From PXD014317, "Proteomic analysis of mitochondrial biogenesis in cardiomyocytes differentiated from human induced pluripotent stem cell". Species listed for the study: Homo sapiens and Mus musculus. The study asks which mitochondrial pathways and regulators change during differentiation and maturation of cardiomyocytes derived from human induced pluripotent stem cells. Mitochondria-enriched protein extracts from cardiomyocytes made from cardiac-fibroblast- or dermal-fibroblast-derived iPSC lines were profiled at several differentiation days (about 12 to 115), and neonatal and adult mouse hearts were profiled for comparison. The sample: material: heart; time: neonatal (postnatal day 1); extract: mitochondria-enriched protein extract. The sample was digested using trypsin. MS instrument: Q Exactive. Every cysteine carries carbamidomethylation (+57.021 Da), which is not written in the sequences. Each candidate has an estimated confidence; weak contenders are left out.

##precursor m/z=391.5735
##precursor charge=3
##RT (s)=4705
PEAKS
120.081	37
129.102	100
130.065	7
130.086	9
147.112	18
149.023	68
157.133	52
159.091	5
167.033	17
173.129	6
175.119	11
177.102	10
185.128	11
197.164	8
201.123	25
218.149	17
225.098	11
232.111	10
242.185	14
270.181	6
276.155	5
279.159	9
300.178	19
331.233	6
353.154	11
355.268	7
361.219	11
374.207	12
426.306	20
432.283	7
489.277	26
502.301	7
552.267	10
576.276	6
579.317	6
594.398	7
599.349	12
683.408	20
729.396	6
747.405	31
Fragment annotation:
- y1 +K, 147.112
- y2 +A, 218.149
- y3 +I, 331.233
- y4 +T, 432.283
- y5 +M(+15.99), 579.317
- y7 +PA, 747.405
- y7^2+, 374.207
- b2 +AL, 185.128
- b4 +KI, 426.306
- b6 +PA, 594.398
- y1-H2O, 129.102
- y1-NH3, 130.086
- y2-NH3, 201.123
- y7-CH4SO, 683.408
- y7-H2O, 729.396
- a2, 157.133
- internal LKI, 355.268
Putative peptide: ALKIPAM(+15.99)TIAK
Confidence: 0.99
Next best: -
Mods: oxidation on M7
Formula: C53H97N13O14S
Cleavages seen: 7 of 10
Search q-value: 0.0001
From protein: 60 kDa heat shock protein, mitochondrial (Hspd1, P63038)
Protein positions: 471-481
Species: Mus musculus
Observed mass: 1171.699 Da
Order not shown by the fragments: A1-L2, K3-I4, P5-A6